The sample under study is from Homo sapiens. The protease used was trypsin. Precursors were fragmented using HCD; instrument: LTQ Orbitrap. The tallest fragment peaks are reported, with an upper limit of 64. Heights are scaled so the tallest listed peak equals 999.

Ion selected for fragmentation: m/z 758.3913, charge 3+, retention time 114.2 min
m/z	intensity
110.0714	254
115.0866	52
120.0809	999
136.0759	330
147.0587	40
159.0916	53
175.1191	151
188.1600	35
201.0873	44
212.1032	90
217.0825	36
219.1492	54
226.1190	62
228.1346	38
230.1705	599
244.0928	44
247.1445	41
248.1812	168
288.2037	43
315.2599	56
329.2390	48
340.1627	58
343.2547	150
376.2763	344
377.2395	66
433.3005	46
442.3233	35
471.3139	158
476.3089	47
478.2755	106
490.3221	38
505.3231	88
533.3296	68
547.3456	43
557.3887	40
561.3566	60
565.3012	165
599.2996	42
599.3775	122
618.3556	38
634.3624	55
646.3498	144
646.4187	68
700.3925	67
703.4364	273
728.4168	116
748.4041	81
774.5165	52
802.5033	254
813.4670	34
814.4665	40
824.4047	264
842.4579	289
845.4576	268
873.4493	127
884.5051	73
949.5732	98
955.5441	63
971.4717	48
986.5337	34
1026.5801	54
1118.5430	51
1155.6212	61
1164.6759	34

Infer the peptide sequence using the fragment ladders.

With m/z 758.3913 and charge 3+, the precursor has a neutral mass of 2272.152 Da.

Reading the y ions from the C-terminus, with water plus a proton (19.018) as the start:
y1 175.1191: +156.1013 = R
y? 599.2996: +424.1805 = an unassigned stretch
y? 824.4047: +225.1051 = a gap that fits P + Q (order open)
y? 971.4717: +147.0670 = F
y? 1118.5430: +147.0713 = F
Remainder from the last y ion to MH+: 1154.62 = an unassigned stretch

The b ions, taken from the N-terminus, build up from a proton (1.007):
b1 343.2547: +342.2474 = L/I with the terminal +229.16
b2 471.3139: +128.0592 = Q
b3 599.3775: +128.0636 = Q
b4 728.4168: +129.0393 = E
b5 842.4579: +114.0411 = N
b6 955.5441: +113.0862 = L/I
b7 1026.5801: +71.0360 = A
b8 1155.6212: +129.0411 = E

What the steps support is (tmt)-LQQENLAEFF[225.1051 Da][424.1805 Da]R; they leave the rest open. Read L as L or I.

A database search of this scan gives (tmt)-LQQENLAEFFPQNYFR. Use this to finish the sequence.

225.1051 = PQ (calculated 225.111)
424.1805 = NYF (calculated 424.175)
Total: 2272.148 Da calculated, 2272.152 Da from the precursor.

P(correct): 99%
What each peak is:
| m/z | ion |
|---|---|
| 120.0809 | Imm-F |
| 230.1705 | cleaved tag |
| 136.0759 | Imm-Y |
| 842.4579 | b5 |
| 824.4047 | y6 |
| 471.3139 | b2 |
| 175.1191 | y1 |
| 343.2547 | b1 |
| 599.3775 | b3 |
| 728.4168 | b4 |
| 955.5441 | b6 |
| 1155.6212 | b8 |
| 340.1627 | internal-PQN |
| 315.2599 | a1 |
| 1026.5801 | b7 |
| 1118.5430 | y8 |
| 971.4717 | y7 |
| 599.2996 | y4 |
| 814.4665 | a5 |